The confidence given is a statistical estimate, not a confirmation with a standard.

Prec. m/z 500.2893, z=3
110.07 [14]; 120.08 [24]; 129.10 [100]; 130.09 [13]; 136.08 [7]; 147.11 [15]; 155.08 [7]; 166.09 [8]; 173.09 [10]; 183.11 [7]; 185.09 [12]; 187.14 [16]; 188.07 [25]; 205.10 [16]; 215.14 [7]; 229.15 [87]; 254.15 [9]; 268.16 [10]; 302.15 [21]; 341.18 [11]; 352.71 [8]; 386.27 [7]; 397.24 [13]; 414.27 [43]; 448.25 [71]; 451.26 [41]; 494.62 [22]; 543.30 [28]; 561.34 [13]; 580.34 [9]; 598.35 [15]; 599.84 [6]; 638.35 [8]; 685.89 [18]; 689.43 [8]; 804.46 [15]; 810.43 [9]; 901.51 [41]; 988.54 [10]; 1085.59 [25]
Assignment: KATLPSPDKLPGFK
Conf.: 90%
Calculated monoisotopic mass: 1497.8555 Da
Bonds covered: 10 of 13
From protein: Ubiquitin-like modifier-activating enzyme 1 (UBA1, P22314)
Location: 830-843
Species: Homo sapiens
Measured neutral mass: 1497.846 Da
Marked peaks:
110.07 [14] "?"; 120.08 [24] "F immonium"; 129.10 [100] "y1-H2O"; 130.09 [13] "y1-NH3"; 136.08 [7] "?"; 147.11 [15] "y1"; 155.08 [7] "internal PG"; 166.09 [8] "?"; 173.09 [10] "internal AT"; 183.11 [7] "b2-NH3"; 185.09 [12] "internal PS"; 187.14 [16] "internal TL-CO"; 188.07 [25] "?"; 205.10 [16] "internal GF"; 215.14 [7] "internal TL"; 229.15 [87] "?"; 254.15 [9] "?"; 268.16 [10] "internal LPG"; 302.15 [21] "internal PGF"; 341.18 [11] "internal PDK"; 352.71 [8] "?"; 386.27 [7] "a4"; 397.24 [13] "b4-NH3"; 414.27 [43] "b4"; 448.25 [71] "y4"; 451.26 [41] "y8++"; 494.62 [22] "parent-NH3+++"; 543.30 [28] "y10++"; 561.34 [13] "y5"; 580.34 [9] "b6-H2O"; 598.35 [15] "b6"; 599.84 [6] "y11++"; 638.35 [8] "internal PSPDKL"; 685.89 [18] "y13++"; 689.43 [8] "y6"; 804.46 [15] "y7"; 810.43 [9] "b8"; 901.51 [41] "y8"; 988.54 [10] "y9"; 1085.59 [25] "y10"

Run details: The biological material was derived from Homo sapiens. Precursors were fragmented using HCD.